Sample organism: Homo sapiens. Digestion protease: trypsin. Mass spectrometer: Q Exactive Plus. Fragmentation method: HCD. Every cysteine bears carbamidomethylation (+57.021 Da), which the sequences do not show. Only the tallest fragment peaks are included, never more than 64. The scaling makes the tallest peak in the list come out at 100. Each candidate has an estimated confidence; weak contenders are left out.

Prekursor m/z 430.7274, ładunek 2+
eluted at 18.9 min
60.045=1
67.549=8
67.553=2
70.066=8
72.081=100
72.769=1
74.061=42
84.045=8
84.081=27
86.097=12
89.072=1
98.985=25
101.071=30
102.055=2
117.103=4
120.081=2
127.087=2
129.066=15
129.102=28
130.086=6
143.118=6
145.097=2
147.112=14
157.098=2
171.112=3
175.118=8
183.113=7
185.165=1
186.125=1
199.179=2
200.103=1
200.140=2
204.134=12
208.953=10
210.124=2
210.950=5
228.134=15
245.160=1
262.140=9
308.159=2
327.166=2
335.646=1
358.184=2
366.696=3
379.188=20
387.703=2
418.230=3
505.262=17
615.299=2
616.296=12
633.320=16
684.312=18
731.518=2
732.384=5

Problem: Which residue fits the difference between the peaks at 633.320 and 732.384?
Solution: The two peaks differ by 99.064; this matches valine (V), residue mass 99.068.

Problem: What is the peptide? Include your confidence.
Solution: GAVQSGVDK
ID confidence: 99%

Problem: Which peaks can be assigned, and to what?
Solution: 147.112 (y1) | 262.140 (y2) | 418.230 (y4) | 505.262 (y5) | 633.320 (y6) | 732.384 (y7) | 366.696 (y7^2+) | 129.066 (b2) | 228.134 (b3) | 129.102 (y1-H2O) | 130.086 (y1-NH3) | 616.296 (y6-NH3) | 308.159 (y6-H2O^2+) | 358.184 (y7-NH3^2+) | 210.124 (b3-H2O) | 101.071 (a2) | 200.140 (a3) | 143.118 (int AV-CO) | 157.098 (int GV) | 171.112 (int AV) | 60.045 (S immonium) | 72.081 (V immonium) | 84.045 (Q-NH3 immonium) | 84.081 (K-NH3 immonium)

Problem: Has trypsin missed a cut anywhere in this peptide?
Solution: Zero missed sites.